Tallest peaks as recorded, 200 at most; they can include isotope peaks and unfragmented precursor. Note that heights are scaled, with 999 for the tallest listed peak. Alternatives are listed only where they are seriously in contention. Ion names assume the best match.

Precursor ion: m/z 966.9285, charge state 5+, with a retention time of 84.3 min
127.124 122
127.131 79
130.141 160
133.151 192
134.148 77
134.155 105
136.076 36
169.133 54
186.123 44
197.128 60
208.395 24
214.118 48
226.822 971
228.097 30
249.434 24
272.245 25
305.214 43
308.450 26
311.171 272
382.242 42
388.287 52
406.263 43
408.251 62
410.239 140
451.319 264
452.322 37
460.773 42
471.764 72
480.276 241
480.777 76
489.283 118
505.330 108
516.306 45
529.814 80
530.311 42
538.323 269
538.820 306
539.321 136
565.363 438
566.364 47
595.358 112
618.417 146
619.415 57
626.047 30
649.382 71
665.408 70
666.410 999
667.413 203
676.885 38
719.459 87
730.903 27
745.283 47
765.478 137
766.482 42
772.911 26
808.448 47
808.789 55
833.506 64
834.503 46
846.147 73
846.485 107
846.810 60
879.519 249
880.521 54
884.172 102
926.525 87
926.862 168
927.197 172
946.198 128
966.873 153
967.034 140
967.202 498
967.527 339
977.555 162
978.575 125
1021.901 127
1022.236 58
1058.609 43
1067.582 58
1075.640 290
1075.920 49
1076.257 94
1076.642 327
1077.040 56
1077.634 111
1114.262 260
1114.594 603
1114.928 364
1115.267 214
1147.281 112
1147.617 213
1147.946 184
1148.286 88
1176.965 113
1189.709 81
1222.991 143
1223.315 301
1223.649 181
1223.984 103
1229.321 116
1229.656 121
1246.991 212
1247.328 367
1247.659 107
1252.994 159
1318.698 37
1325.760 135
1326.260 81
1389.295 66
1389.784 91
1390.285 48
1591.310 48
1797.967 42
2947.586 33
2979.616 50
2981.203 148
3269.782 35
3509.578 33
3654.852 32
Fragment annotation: 451.319 is y1+ +K(tmtpro), 565.363 is y2+ +N, 666.410 is y3+ +T, 765.478 is y4+ +V, 879.519 is y5+ +N, 1075.640 is y7+ +PV, 538.323 is y7++, 406.263 is b1+ +(tmtpro)-T, 505.330 is b2+ +V, 618.417 is b3+ +L, 719.459 is b4+ +T, 833.506 is b5+ +N, 977.555 is b7+ +SG, 1189.709 is b9+ +VL, 808.448 is b17+++, 846.147 is b18+++ +I, 1389.295 is b20++ +IQ, 926.525 is b20+++, 1075.920 is b24+++, 1114.262 is b25+++ +D, 1147.281 is b26+++ +V, 649.382 is y3-NH3+, 529.814 is y7-NH3++, 1058.609 is b8-H2O+, 169.133 is int PV-CO, 186.123 is int VN-CO, 197.128 is int PV, 214.118 is int VN, 311.171 is int PVN, 410.239 is int PVNV, 136.076 is Y immonium, 305.214 is whole tag, 127.124 is reporter, 127.131 is reporter, 130.141 is reporter, 133.151 is reporter, 134.148 is reporter, 134.155 is reporter, 452.322 is y1+ M+1, 530.311 is y7-NH3++ M+1, 538.820 is y7++ M+1, 539.321 is y7++ M+2, 566.364 is y2+ M+1, 619.415 is b3+ M+1, 667.413 is y3+ M+1, 766.482 is y4+ M+1, 808.789 is b17+++ M+1, 834.503 is b5+ M+1, 846.485 is b18+++ M+1, 880.521 is y5+ M+1, 926.862 is b20+++ M+1, 927.197 is b20+++ M+2, 1076.257 is b24+++ M+1, 1076.642 is y7+ M+1, 1114.594 is b25+++ M+1, 1114.928 is b25+++ M+2, 1115.267 is b25+++ M+3, 1147.617 is b26+++ M+1, 1147.946 is b26+++ M+2, 1148.286 is b26+++ M+3
Top candidate: (tmtpro)-TVLTNSGVLYITDDGK(tmtpro)HIIQGPMYDVSGTAPVNVTNK(tmtpro)
Confidence: very high
Modified residues: a TMTpro tag on the N-terminus, a TMTpro tag on K16 and a TMTpro tag on K37
Calculated monoisotopic mass: 4829.6095 Da
Precursor error: -0.7 ppm
Bonds covered: 19 of 36
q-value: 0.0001

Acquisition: The peptides come from proteins digested with trypsin. Recorded on Orbitrap Fusion Lumos.